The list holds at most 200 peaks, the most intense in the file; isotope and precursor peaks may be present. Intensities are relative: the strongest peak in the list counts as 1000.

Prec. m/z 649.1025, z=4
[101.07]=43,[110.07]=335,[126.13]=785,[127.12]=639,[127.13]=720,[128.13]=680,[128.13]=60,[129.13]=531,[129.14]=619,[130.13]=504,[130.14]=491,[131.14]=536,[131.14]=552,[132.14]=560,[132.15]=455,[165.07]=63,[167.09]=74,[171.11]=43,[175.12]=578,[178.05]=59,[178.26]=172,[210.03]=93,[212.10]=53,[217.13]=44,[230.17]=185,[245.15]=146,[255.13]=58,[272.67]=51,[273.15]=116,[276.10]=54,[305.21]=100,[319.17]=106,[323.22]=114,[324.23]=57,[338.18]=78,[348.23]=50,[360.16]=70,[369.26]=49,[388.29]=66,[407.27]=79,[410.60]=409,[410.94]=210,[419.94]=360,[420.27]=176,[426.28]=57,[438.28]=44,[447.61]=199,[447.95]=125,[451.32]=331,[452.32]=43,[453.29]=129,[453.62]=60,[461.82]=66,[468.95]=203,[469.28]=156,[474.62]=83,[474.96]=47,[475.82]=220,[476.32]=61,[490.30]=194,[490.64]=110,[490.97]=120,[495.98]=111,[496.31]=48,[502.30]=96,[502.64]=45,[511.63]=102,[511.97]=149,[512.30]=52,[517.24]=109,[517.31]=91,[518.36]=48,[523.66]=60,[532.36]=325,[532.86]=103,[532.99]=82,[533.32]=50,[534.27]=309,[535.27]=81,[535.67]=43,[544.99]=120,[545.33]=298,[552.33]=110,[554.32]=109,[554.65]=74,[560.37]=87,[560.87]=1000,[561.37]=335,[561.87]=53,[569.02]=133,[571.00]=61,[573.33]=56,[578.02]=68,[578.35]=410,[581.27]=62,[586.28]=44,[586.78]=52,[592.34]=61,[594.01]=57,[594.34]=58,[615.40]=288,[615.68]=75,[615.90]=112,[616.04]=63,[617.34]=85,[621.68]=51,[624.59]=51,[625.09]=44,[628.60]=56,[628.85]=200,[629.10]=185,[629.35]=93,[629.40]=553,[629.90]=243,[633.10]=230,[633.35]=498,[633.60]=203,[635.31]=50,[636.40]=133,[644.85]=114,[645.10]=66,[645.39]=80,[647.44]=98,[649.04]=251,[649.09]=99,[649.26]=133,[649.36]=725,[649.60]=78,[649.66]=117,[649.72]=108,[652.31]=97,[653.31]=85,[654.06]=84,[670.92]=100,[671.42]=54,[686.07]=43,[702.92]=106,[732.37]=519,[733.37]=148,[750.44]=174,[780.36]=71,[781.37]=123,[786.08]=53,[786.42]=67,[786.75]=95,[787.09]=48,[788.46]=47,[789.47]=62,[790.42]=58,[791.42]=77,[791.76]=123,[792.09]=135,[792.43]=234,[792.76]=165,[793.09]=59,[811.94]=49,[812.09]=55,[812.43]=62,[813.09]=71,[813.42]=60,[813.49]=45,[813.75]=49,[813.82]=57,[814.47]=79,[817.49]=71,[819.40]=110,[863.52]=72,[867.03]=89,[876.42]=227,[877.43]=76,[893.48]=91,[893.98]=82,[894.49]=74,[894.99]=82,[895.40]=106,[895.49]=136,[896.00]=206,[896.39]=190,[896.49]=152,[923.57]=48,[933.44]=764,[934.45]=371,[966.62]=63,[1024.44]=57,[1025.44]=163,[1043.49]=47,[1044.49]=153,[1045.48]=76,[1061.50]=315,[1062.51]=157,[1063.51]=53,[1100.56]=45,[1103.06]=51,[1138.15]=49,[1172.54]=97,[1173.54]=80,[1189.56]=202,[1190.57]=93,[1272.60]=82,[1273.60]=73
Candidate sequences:
#1 [TMTpro]-K[TMTpro]NVLGHM[Oxidation]QQGGSPTPFDR (99%)
Mods: a TMTpro tag on the N-terminus, a TMTpro tag on K1 and oxidation on M7
Monoisotopic mass: 2592.3728 Da
Error: +3.1 ppm
Bond coverage: 15 of 17
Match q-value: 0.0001
Protein's organism: Mus musculus
Neutral mass: 2592.381 Da
Order not fixed by the main ion series: P15-D17
Labelled peaks: immonium Q at 101.07; immonium H at 110.07; tag reporter at 126.13; tag reporter at 127.12; tag reporter at 127.13; tag reporter at 128.13; tag reporter at 128.13; tag reporter at 129.13; tag reporter at 129.14; tag reporter at 130.13; tag reporter at 130.14; tag reporter at 131.14; tag reporter at 131.14; tag reporter at 132.14; tag reporter at 132.15; internal LG at 171.11; y1 at 175.12; internal M[Oxidation]Q at 276.10; intact tag at 305.21; internal PFD at 360.16; b1++ at 369.26; b6+++ at 419.94; b6+++ 13C at 420.27; b2++ at 426.28; b7+++ at 468.95; b7+++ 13C at 469.28; b3++ at 475.82; b3++ 13C at 476.32; b8+++ at 511.63; b8+++ 13C at 511.97; b8+++ 13C2 at 512.30; y4-NH3 at 517.24; b4++ at 532.36; b4++ 13C at 532.86; y4 at 534.27; y4 13C at 535.27; b9+++ at 554.32; b9+++ 13C at 554.65; b5++ at 560.87; b5++ 13C at 561.37; b5++ 13C2 at 561.87; b10+++ at 573.33; y11-H2O++ at 586.28; y11-H2O++ 13C at 586.78; b11+++ at 592.34; b6++ at 629.40; b6++ 13C at 629.90; precursor-CH4SO++++ at 633.10; precursor-CH4SO++++ 13C at 633.35; precursor-CH4SO++++ 13C2 at 633.60; y5 at 635.31; precursor-NH3++++ at 644.85; precursor-NH3++++ 13C at 645.10; b7++ at 702.92; y6 at 732.37; y6 13C at 733.37; y7 at 819.40; y8 at 876.42; y8 13C at 877.43; y9 at 933.44; y9 13C at 934.45; y10-H2O at 1043.49; y10-NH3 at 1044.49; y10-NH3 13C at 1045.48; y10 at 1061.50; y10 13C at 1062.51; y10 13C2 at 1063.51; y11-NH3 at 1172.54; y11-NH3 13C at 1173.54; y11 at 1189.56; y11 13C at 1190.57; y12-CH4SO at 1272.60; y12-CH4SO 13C at 1273.60

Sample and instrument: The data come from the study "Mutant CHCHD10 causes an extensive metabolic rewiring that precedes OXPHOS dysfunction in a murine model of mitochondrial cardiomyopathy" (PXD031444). organism=Mus musculus. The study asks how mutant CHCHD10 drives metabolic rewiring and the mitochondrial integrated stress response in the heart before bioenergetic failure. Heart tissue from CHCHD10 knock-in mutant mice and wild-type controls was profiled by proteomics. Sample details: material: heart. The peptides come from proteins digested with trypsin. Tandem mass spectra were obtained on Orbitrap Fusion Lumos by means of HCD fragmentation.